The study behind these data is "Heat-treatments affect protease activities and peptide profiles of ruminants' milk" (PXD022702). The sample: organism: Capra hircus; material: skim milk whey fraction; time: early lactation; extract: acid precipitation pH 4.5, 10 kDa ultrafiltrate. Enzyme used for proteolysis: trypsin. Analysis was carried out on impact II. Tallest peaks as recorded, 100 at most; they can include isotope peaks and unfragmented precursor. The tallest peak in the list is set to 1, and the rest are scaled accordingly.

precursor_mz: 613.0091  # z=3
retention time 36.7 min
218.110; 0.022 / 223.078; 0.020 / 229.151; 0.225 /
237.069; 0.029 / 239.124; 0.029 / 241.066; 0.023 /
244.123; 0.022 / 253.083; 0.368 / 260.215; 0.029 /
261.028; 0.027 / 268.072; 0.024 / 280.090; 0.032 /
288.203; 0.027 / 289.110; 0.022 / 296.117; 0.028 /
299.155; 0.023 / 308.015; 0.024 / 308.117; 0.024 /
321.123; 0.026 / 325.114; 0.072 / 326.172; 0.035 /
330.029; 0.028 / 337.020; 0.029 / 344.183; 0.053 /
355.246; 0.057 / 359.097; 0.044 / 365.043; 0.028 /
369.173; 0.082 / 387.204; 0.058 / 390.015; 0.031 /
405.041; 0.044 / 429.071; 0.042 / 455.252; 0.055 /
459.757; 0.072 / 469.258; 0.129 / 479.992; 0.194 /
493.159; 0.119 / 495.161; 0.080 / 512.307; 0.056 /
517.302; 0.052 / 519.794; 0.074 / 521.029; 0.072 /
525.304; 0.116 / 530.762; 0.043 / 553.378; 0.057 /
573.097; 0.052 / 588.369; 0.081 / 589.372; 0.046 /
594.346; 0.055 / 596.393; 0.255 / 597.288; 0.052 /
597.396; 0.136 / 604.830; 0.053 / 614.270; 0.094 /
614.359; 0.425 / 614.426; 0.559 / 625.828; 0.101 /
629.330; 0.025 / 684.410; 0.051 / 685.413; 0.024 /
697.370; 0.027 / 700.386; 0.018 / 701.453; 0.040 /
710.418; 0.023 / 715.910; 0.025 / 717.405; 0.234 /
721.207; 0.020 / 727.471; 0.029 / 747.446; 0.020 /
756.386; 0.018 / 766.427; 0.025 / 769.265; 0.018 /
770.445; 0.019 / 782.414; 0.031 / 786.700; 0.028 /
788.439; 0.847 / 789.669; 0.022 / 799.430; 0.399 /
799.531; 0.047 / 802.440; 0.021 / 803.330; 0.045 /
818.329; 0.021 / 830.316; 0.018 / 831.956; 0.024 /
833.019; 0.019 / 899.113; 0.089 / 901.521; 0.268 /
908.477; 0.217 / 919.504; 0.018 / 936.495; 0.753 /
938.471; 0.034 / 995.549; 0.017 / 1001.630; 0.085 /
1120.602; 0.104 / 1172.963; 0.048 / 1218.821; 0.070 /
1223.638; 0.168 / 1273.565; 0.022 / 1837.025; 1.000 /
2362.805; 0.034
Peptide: RVSLVEDHIAEGSVAVR (99%)
Modified residues: none | Theoretical neutral mass: 1835.9854 Da | Precursor error: +10.9 ppm | Share of listed intensity explained: 31% | Precursor neutral mass: 1836.005 Da | Residues the ladder does not order: R1-E6, E11-S13, V14-A15
Interpreted peaks: y8+ at 788.44, b8+ at 936.50, b7+ at 799.43, y9+ at 901.52, y7+ at 717.41, b9++ at 525.30, b10+ at 1120.60, y10++ at 519.79, b8-H2O++ at 459.76, b6+ at 684.41, b15++ at 782.41, b13++ at 697.37, b16++ at 831.96, b6+ isotope at 685.41